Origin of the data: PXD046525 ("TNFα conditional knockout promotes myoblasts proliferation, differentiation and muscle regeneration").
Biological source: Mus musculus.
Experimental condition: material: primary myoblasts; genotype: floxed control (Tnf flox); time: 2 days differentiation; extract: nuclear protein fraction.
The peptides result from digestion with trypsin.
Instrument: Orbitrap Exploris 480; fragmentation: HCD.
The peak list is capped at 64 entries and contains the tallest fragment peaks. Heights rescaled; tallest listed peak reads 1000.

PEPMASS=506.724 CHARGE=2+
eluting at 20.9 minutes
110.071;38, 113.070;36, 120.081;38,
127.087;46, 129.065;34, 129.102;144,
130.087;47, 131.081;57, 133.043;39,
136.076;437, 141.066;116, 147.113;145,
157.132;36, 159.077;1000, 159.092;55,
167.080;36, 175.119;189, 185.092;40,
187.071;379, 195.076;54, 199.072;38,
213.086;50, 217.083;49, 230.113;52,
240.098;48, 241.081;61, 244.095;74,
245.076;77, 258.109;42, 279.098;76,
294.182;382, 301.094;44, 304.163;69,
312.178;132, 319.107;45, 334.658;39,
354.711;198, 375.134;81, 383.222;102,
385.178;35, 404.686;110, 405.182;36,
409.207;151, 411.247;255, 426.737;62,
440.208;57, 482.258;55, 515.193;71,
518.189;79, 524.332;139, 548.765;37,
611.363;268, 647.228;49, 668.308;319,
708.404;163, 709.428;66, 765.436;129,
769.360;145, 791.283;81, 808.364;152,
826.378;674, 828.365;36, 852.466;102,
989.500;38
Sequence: DAGTC[+57.0215]VDFK 0.99
Modified residues: carbamidomethylation on C5
Monoisotopic mass: 1011.4331 Da
Explained intensity: 53%
Backbone bonds with an ion: 6 of 8
Source protein: Collagen alpha-3(VI) chain (Col6a3, E9PWQ3)
Protein positions: 3233-3241
Observed mass: 1011.433 Da
Order taken from the database: D1-A2, C5-V6
Assignments: 120.081 is imm. F, 129.065 is internal AG, 129.102 is y1-H2O, 130.087 is y1-NH3, 133.043 is imm. C(cam), 147.113 is y1, 159.077 is a2, 187.071 is b2, 230.113 is internal AGT, 244.095 is b3, 294.182 is y2, 319.107 is internal GTC[+57.0215], 334.658 is y5(2+), 375.134 is internal C[+57.0215]VD, 385.178 is y6(2+), 404.686 is y7-H2O(2+), 405.182 is y7-NH3(2+), 409.207 is y3, 440.208 is y8-H2O(2+), 668.308 is y5, 769.360 is y6, 808.364 is y7-H2O, 826.378 is y7